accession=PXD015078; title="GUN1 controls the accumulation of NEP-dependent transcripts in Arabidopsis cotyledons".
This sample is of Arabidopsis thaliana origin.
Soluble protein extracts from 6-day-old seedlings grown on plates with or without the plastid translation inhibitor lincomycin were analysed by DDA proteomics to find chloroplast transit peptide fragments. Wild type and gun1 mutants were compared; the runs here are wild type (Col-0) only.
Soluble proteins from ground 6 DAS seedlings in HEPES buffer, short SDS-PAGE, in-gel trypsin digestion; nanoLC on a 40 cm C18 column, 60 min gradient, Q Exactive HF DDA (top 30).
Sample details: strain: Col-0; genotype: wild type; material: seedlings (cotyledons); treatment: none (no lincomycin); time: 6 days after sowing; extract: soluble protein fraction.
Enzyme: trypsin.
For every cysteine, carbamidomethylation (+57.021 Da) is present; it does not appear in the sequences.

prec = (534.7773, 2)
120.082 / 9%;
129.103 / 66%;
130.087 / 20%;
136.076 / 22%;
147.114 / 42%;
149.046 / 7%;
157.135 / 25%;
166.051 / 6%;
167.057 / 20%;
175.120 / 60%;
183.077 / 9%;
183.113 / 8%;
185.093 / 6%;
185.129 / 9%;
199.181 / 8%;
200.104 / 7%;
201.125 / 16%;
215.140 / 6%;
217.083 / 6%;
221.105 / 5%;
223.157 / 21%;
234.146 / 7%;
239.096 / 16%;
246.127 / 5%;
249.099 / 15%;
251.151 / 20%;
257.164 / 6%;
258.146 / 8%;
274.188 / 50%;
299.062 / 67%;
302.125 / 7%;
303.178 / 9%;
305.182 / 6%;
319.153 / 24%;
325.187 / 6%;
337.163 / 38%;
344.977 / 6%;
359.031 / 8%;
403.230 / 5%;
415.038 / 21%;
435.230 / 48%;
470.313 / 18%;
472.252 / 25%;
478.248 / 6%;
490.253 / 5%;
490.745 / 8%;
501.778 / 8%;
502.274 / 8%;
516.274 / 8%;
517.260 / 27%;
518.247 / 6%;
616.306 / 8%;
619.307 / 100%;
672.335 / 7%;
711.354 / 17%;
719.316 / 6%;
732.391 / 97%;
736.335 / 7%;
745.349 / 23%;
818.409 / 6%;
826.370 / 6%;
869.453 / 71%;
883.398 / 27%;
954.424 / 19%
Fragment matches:
| m/z | ion |
|---|---|
| 175.120 | y1 |
| 274.188 | y2 |
| 403.230 | y3 |
| 619.307 | y5 |
| 732.391 | y6 |
| 869.453 | y7 |
| 435.230 | y7^2 |
| 200.104 | b2 |
| 337.163 | b3 |
| 257.164 | y2-NH3 |
| 490.253 | y8-H2O^2 |
| 490.745 | y8-NH3^2 |
| 183.077 | b2-NH3 |
| 319.153 | b3-H2O |
| 183.113 | LS-H2O internal |
| 201.125 | LS internal |
| 217.083 | SE internal |
| 223.157 | HL-CO internal |
| 251.151 | HL internal |
Sequence: AQHLSEEVR (prob. 99%)
PTMs: none; Precursor error: +3.8 ppm; Explained intensity: 47%; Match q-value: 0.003; Precursor neutral mass: 1067.540 Da